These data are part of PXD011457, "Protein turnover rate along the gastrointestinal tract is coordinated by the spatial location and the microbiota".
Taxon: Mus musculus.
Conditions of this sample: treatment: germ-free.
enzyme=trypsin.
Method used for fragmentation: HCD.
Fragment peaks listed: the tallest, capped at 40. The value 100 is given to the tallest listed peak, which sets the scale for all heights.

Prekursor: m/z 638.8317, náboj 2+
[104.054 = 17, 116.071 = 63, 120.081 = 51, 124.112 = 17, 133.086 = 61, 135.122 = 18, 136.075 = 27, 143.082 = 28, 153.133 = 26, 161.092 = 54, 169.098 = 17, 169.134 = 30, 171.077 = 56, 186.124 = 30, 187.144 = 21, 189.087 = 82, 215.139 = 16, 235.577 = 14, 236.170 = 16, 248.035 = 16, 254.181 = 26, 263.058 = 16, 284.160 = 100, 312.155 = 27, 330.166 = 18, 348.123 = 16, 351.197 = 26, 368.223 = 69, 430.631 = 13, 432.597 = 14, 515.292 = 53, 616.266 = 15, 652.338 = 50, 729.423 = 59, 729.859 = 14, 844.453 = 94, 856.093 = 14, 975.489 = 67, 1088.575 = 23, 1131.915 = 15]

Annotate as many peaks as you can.
153.133 y1 +K(+6.02), 254.181 y2 +T, 368.223 y3 +N, 515.292 y4 +F, 729.423 y6 +TL, 844.453 y7 +D, 975.489 y8 +M, 1088.575 y9 +L, 189.087 b2 +ST, 135.122 y1-H2O, 236.170 y2-H2O, 351.197 y3-NH3, 171.077 b2-H2O, 284.160 b3-H2O, 161.092 a2, 187.144 int. TL-CO, 215.139 int. TL, 312.155 int. DTL-H2O, 330.166 int. DTL, 348.123 int. MDT, 104.054 M immonium, 120.081 F immonium

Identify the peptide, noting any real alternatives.
STLMDTLFNTK(+6.02), 99%

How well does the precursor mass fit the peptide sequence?
The error is +1.0 ppm relative to the theoretical m/z of 638.8311.

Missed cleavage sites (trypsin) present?
It has none.

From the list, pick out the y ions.
y1, y2, y3, y4, y6, y7, y8 and y9.

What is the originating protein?
Septin-6 (Septin6, Q9R1T4), residues 56 to 66 (shared; other genes: 1).